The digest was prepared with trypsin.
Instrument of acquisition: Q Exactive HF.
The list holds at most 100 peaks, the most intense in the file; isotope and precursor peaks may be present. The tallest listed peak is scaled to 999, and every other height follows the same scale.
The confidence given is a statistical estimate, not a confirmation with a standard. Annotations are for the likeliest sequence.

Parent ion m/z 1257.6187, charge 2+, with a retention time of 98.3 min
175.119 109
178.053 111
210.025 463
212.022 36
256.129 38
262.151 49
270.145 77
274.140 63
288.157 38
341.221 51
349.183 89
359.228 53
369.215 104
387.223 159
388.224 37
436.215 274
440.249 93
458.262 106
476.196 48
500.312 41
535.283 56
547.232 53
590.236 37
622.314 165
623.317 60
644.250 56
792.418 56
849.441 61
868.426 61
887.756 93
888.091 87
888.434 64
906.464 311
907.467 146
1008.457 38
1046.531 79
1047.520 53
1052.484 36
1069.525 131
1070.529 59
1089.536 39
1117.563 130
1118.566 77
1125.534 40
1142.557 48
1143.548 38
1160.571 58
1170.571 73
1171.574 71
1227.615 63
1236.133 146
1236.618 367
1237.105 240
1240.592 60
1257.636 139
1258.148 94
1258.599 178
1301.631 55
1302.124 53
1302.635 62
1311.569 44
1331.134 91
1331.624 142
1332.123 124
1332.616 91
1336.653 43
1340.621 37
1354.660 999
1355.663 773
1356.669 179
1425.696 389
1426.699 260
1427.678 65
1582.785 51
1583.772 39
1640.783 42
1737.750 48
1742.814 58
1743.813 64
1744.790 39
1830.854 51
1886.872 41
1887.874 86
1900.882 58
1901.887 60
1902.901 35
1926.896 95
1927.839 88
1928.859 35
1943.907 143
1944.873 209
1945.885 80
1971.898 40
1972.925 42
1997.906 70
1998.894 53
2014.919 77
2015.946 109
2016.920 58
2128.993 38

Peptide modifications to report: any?
Yes (carbamidomethylation on C10 and citrullination on R11).

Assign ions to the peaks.
y14 1354.660 | y14 13C 1355.663 | y15 1425.696 | y10 906.464 | y4 436.215 | y15 13C 1426.699 | y14 13C2 1356.669 | y6 622.314 | b4 387.223 | y10 13C 907.467 | y20 1943.907 | y11 1069.525 | y1 175.119 | b4-H2O 369.215 | y3 349.183 | y19 13C 1887.874 | y21 2014.919 | b3-H2O 270.145 | y12 1170.571 | y12 13C 1171.574 | y21-NH3 1997.906 | b15-H2O 1427.678 | y17 13C 1743.813 | int(SSV) 274.140 | y9 849.441 | b13-NH3 1240.592 | y6 13C 623.317 | y11 13C 1070.529 | b12 1160.571 | y17 1742.814 | y5 535.283 | y8 792.418 | y21-NH3 13C 1998.894 | a4 359.228 | int(VLAG) 341.221 | y16 1582.785 | y2 262.151 | b12-H2O 1142.557 | int(SC[Carbamidomethyl]R[Deamidated]A) 476.196 | y14-H2O 1336.653 | b5 500.312 | y19 1886.872 | b11 1089.536 | b3 288.157 | int(APS) 256.129 | b4 13C 388.224

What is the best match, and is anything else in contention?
{"ISSVLAGGSC[Carbamidomethyl]R[Deamidated]APSTYGGGLSVSSSR": 0.90}

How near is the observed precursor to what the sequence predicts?
We calculate m/z 1257.6163, so the error is +1.9 ppm.

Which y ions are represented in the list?
y1, y2, y3, y4, y5, y6, y8, y9, y10, y11, y12, y14, y15, y16, y17, y19, y20 and y21.

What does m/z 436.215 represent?
The ion at m/z 436.215 is y4, corresponding to the last 4 residues (SSSR), charge 1+.